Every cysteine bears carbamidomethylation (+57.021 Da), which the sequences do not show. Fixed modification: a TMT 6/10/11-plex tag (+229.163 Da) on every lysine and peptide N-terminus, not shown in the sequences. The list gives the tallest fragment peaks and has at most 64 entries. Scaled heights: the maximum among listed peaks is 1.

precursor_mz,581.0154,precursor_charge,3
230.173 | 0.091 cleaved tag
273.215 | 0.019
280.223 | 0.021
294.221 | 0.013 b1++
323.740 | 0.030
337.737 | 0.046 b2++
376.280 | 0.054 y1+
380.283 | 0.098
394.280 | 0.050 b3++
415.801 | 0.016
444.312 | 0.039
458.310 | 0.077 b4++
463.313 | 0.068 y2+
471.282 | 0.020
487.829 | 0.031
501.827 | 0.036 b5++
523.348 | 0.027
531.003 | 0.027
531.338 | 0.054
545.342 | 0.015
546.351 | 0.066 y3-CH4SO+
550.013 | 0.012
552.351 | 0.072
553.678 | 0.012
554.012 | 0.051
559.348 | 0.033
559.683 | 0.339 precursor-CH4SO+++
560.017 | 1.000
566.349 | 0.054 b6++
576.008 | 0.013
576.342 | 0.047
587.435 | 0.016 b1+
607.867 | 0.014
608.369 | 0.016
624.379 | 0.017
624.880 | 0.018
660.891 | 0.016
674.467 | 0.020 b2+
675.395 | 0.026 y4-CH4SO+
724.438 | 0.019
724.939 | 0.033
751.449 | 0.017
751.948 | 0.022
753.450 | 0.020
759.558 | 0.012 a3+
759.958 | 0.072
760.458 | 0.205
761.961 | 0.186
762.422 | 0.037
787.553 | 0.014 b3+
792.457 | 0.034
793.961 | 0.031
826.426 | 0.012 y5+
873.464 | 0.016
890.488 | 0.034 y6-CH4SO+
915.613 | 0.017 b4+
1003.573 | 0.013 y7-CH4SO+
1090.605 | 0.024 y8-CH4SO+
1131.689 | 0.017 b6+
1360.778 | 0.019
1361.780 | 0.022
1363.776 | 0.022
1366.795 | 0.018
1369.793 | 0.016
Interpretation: KSIQSEM(+15.99)SK
Assignment confidence: good
Modifications: oxidation on M7 | Molecular formula: C66[13C]12H136N15[15N]3O23S | Calculated monoisotopic mass: 1740.0060 Da | Share of listed intensity explained: 31% | Bond coverage: 8 of 8 | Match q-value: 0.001 | Protein match: CRISPR-associated protein TM1801 (Dhaf_2185, B8FSK8) | Residues: 87-95 | Organism: Desulfitobacterium hafniense | Observed mass: 1740.024 Da

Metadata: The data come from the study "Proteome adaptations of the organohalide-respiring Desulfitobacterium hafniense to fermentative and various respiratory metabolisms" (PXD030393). organism=Desulfitobacterium hafniense DCB-2. Sample details: strain: DCB-2; material: cells; extract: OFF-Gel peptide fraction; fraction: 11. Cleavage enzyme: trypsin. Mass spectrometer Orbitrap Fusion Lumos, fragmentation HCD.